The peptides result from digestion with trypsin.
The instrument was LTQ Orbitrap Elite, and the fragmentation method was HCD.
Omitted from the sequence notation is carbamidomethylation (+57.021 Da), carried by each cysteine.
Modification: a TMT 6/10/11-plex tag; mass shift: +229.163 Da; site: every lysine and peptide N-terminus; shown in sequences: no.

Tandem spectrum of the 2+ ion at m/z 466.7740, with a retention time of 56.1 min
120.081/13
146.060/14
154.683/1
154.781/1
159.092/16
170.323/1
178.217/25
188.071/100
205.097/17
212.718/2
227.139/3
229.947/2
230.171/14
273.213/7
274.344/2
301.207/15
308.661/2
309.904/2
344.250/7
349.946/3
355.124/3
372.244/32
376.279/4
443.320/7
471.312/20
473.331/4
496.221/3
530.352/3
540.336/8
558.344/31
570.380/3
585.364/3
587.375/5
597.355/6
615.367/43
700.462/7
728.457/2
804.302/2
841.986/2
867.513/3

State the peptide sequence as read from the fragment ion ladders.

Precursor at m/z 466.7740 and 2+, hence neutral mass 931.533 Da.

Reading the b ions from the N-terminus, with a proton (1.007) as the start:
b1 301.207: +300.200 = A with the terminal +229.16
b2 372.244: +71.037 = A
b3 471.312: +99.068 = V
b4 558.344: +87.032 = S
b5 615.367: +57.023 = G
Spacing between the final b ion and MH+ minus water: 299.16 = a gap that fits L/I + W (order open)

These steps get as far as AAVSG[gap 299.16], leaving the gaps open.

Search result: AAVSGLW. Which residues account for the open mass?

LW weighs 299.163, for the gap of 299.16.
Its calculated mass is 931.533 Da, and the precursor gives 931.533.

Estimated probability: 0.99
Labelled peaks: 205.10: y1; 301.21: b1; 372.24: b2; 471.31: b3; 558.34: b4; 615.37: b5; 540.34: b4-H2O; 597.36: b5-H2O; 273.21: a1; 344.25: a2; 443.32: a3; 530.35: a4; 587.38: a5; 159.09: W immonium; 230.17: cleaved tag